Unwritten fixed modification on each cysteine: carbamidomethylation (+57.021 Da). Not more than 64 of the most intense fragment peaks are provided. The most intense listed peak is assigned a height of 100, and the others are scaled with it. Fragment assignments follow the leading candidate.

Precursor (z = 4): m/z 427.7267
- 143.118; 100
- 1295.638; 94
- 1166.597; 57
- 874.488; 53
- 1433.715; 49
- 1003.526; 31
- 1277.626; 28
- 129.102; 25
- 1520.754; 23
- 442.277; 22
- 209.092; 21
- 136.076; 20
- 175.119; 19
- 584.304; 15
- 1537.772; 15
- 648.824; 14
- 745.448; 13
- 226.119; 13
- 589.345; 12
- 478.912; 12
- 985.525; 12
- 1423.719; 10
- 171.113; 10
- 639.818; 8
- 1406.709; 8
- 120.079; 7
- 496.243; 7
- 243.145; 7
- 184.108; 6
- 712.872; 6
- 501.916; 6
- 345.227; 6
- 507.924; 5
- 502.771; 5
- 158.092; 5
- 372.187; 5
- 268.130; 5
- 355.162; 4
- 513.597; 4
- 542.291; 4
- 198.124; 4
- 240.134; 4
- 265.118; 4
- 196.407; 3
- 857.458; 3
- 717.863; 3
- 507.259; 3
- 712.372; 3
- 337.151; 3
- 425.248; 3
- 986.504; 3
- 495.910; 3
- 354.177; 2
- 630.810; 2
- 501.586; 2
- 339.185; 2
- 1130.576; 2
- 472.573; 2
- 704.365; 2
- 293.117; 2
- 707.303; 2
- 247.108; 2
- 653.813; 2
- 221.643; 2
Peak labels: 175.12 (y1), 345.23 (y3), 442.28 (y4), 221.64 (y4(2+)), 589.35 (y5), 745.45 (y6), 874.49 (y7), 1003.53 (y8), 1166.60 (y9), 1295.64 (y10), 1423.72 (y11), 712.37 (y11(2+)), 1537.77 (y12), 171.11 (b2), 542.29 (b5), 158.09 (y1-17), 425.25 (y4-17), 857.46 (y7-17), 985.53 (y8-18), 986.50 (y8-17), 1277.63 (y10-18), 639.82 (y10-17(2+)), 1406.71 (y11-17), 1520.75 (y12-17), 268.13 (b3-17), 198.12 (b4-18(2+)), 143.12 (a2), 243.15 (int(NK)), 354.18 (int(NKE-18)), 372.19 (int(NKE)), 120.08 (immonium F), 136.08 (immonium Y)
Best candidate: GLNKEYEERFPGLR
Confidence: 99%
Molecular formula: C76H118N22O23
Calculated mass: 1706.8740 Da
Backbone bonds with an ion: 11 of 13
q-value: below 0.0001
From protein: Oxo-4-hydroxy-4-carboxy-5-ureidoimidazoline decarboxylase domain-containing protein (SMACR_02049, A0A8S8ZSE6)
Position in protein: 144-157
Protein's organism: Sordaria macrospora
Measured neutral mass: 1706.878 Da
Order not fixed by the main ion series: G1-L2, G12-L13

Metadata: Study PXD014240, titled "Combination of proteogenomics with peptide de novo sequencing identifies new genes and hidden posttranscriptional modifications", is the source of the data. Species of origin: Sordaria macrospora. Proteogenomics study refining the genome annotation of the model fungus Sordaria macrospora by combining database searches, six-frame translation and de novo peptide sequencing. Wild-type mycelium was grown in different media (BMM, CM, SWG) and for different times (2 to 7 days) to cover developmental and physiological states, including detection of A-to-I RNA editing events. Conditions of this sample: strain: R19027 (wild type); genotype: wild type; genome: PRJNA391581; material: mycelium; time: 7 days; medium: BMM liquid medium; method: trypsin digestion, pH 8. Digestion of the proteins employed trypsin.